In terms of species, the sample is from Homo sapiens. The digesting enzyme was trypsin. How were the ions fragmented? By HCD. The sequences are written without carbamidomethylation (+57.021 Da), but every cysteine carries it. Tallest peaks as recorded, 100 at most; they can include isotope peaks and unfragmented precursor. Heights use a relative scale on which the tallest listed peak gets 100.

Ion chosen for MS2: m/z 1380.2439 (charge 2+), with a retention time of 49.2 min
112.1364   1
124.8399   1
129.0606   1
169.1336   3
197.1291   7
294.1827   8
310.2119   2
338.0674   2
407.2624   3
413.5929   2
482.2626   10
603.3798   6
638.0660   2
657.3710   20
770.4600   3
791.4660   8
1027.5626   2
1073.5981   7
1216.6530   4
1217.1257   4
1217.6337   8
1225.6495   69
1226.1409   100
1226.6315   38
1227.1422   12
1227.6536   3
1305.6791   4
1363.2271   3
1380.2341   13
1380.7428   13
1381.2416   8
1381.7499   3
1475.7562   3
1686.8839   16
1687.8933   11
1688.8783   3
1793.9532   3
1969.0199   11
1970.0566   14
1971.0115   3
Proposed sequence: PVIPPVSTPGQPNAVGTFTEIPASNIR (90%)
Modifications: none
Intensity explained: 79%
Cleavages seen: 10 of 26
Order not shown by the fragments: P1-V2, P5-V6, S7-T8, P9-Q11, P12-N13, A14-V15, G16-E20, P22-R27
Ion assignments: 1226.1409 (y24(2+) iso1), 1225.6495 (y24(2+)), 657.3710 (y6), 1686.8839 (y16), 1380.2341 (precursor(2+)), 1380.7428 (precursor(2+) iso1), 1687.8933 (y16 iso1), 1969.0199 (y19), 482.2626 (internal PPVST), 1217.6337 (y24-NH3(2+) iso1), 791.4660 (b8), 294.1827 (internal PPV), 1381.2416 (precursor(2+) iso2), 1073.5981 (b11), 197.1291 (b2), 603.3798 (b6), 1217.1257 (y24-NH3(2+)), 1305.6791 (y12), 1216.6530 (y24-H2O(2+)), 770.4600 (y7), 169.1336 (a2), 407.2624 (b4), 1381.7499 (precursor(2+) iso3), 1475.7562 (y14), 310.2119 (b3)